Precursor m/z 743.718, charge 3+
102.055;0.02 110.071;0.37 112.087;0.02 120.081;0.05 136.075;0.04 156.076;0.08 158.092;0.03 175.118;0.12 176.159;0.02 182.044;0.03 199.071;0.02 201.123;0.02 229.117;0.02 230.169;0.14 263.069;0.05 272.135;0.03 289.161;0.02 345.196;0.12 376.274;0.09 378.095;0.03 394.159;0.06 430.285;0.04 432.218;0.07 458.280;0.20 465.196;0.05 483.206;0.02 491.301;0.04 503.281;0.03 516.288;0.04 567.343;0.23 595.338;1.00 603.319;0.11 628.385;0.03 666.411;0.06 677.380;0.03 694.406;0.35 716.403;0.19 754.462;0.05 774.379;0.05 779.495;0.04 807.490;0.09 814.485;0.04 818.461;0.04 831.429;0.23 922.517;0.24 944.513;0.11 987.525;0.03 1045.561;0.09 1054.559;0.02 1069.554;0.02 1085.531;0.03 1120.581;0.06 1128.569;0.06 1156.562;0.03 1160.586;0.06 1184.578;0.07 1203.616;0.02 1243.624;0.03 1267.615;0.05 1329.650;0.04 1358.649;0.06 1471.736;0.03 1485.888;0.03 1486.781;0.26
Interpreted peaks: 175.12 y1 +R, 289.16 y2 +N, 516.29 y4 +NL, 603.32 y5 +S, 716.40 y6 +I, 831.43 y7 +D, 944.51 y8 +I, 1045.56 y9 +T, 1160.59 y10 +D, 345.20 b1 +[TMT6plex]-D, 458.28 b2 +I, 595.34 b3 +H, 694.41 b4 +V, 807.49 b5 +I, 922.52 b6 +D, 1069.55 b7 +M[Oxidation], 1184.58 b8 +D, 158.09 y1-NH3, 272.14 y2-NH3, 1243.62 y11-CH4SO, 1358.65 y12-CH4SO, 1471.74 y13-CH4SO, 1120.58 b8-CH4SO, 1267.62 b9-H2O, 430.29 a2, 567.34 a3, 666.41 a4, 779.50 a5, 201.12 int(IS), 229.12 int(ID), 263.07 int(DM[Oxidation]), 378.10 int(DM[Oxidation]D), 110.07 Imm-H, 112.09 Imm-R-NH3, 230.17 tag ion
Candidates, best first:
1) [TMT6plex]-DIHVIDM[Oxidation]DTIDISNLNR	99%
Calculated mass: 2228.1310 Da
Share of listed intensity explained: 76%
Bonds covered: 15 of 16
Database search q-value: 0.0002
Protein match: NEDD8-activating enzyme E1 catalytic subunit (NEMVEDRAFT_v1g103714, A7S3Z1)
Species: Nematostella vectensis

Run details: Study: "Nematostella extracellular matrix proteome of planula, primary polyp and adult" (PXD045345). Species of origin: Nematostella vectensis. Conditions of this sample: material: decellularized mesoglea (extracellular matrix). The peptides come from proteins digested with trypsin. Mass spectrometer used: Q Exactive.